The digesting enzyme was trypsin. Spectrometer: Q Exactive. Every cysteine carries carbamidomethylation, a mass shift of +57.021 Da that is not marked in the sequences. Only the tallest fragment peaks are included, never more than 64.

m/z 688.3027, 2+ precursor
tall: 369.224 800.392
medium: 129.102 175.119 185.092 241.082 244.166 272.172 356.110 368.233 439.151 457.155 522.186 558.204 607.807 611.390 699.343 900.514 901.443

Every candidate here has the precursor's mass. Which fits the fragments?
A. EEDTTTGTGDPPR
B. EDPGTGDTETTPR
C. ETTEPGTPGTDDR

A = EEDTTTGTGDPPR.

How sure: very strong
Annotation:
m/z 175.119: y1
m/z 241.082: b2-18
m/z 272.172: y2
m/z 356.110: b3-18
m/z 369.224: y3
m/z 457.155: b4-18
m/z 558.204: b5-18
m/z 699.343: y7
m/z 800.392: y8
m/z 901.443: y9